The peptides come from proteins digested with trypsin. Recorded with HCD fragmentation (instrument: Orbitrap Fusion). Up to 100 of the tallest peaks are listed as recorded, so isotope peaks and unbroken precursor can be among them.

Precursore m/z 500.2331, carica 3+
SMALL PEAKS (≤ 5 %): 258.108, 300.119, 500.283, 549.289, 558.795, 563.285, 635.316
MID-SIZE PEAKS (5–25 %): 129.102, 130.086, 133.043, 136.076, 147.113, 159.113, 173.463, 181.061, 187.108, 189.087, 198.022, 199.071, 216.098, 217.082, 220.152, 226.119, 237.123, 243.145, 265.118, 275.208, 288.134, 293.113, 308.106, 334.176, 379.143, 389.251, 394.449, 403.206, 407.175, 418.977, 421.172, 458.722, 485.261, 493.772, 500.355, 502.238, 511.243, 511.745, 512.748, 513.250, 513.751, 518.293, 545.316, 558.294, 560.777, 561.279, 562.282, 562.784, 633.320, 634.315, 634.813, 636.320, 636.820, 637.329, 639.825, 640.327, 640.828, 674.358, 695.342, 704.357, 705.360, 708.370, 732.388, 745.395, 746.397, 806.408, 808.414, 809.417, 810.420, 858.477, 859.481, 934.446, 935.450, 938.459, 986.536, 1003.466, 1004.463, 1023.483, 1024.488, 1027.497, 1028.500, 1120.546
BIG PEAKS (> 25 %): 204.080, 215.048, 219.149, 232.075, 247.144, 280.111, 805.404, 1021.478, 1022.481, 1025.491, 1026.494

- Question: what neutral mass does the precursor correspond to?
  The value is 1497.677 Da, the product of (m/z − 1.00728) and 3.

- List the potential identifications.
  AC[Carbamidomethyl]FVSETADENKK
Posterior probability: 99%

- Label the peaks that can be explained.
  y9+: 1021.478
b2+: 232.075
y9+ 13C: 1022.481
y7+: 805.404
a2+: 204.080
y9++: 511.243
y5+: 633.320
y6+: 704.357
y1-H2O+: 129.102
y11++: 634.315
y4+: 518.293
y10++: 560.777
b3+: 379.143
y3+: 389.251
y7+ 13C: 806.408
y9+ 13C2: 1023.483
y9++ 13C: 511.745
y1+: 147.113
y8+: 934.446
internal C[Carbamidomethyl]FV: 407.175
y9-H2O++: 502.238
y6+ 13C: 705.360
y11++ 13C: 634.813
y7++: 403.206
y10++ 13C: 561.279
internal FVS: 334.176
y2+: 275.208
y9-H2O+: 1003.466
y1-NH3+: 130.086
y10+: 1120.546
y9-H2O+ 13C: 1004.463
Imm-C(cam): 133.043
y8-H2O++: 458.722
y8+ 13C: 935.450
y11++ 13C2: 635.316
y4-H2O+: 500.283

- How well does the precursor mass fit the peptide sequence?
  The mass error is +0.3 ppm, as the calculated m/z is 500.2329.

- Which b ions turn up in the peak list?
  b2 and b3.

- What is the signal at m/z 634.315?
  That peak, m/z 634.315, is y11++: the last 11 residues (FVSETADENKK), charge 2+.